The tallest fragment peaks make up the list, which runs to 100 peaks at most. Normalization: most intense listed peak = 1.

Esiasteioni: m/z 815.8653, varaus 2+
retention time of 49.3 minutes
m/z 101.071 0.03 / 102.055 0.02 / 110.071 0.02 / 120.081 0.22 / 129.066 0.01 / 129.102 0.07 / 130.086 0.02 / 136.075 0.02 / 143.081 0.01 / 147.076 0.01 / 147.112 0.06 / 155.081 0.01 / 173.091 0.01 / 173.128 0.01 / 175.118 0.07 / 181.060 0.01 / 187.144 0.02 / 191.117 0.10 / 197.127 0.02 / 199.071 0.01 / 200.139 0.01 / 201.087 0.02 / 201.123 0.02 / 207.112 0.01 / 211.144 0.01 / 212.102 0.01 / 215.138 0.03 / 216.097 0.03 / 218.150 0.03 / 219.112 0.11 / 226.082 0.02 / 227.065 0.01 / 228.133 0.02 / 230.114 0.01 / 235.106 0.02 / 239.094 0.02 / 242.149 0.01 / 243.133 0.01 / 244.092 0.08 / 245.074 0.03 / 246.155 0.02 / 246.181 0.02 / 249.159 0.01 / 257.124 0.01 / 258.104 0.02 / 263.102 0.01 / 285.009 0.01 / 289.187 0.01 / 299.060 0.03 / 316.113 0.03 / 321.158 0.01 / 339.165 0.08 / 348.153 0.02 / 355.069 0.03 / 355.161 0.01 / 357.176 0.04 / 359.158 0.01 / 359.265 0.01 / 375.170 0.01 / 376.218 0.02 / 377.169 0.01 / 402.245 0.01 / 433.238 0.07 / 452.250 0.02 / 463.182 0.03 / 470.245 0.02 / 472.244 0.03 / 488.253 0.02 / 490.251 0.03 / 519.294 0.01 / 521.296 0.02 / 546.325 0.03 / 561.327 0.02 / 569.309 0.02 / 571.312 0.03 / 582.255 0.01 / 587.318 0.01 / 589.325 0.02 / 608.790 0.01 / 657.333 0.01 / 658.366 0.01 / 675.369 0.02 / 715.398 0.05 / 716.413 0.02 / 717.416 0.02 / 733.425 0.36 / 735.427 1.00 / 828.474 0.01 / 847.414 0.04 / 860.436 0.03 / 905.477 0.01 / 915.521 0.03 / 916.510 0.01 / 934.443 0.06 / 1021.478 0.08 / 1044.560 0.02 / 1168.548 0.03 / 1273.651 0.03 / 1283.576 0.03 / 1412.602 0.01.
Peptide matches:
#1 FAEDFSSGDEIGSAAK (99%)
Mass error: +0.1 ppm
Explained intensity: 30%
Cleavages seen: 13 of 15
Protein: Epidermal growth factor receptor pathway substrate clone 15, isoform A (Eps-15, Q9W111)
Termini: one end was not made by the enzyme
Assigned peaks:
  147.112 y(1)
  218.150 y(2)
  289.187 y(3)
  376.218 y(4)
  433.238 y(5)
  546.325 y(6)
  675.369 y(7)
  847.414 y(9)
  934.443 y(10)
  1021.478 y(11)
  1168.548 y(12)
  1283.576 y(13)
  1412.602 y(14)
  219.112 b(2)
  348.153 b(3)
  463.182 b(4)
  129.102 y(1)-H2O
  130.086 y(1)-NH3
  200.139 y(2)-H2O
  201.123 y(2)-NH3
  191.117 a(2)
  212.102 SAA-H2O internal
  216.097 GSA internal
  230.114 SAA internal
  316.113 AED internal
  102.055 immonium E
  120.081 immonium F

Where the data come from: The specimen is from Drosophila melanogaster. Proteins were subjected to digestion with trypsin. Instrument used: Q Exactive. Fragmentation used: HCD.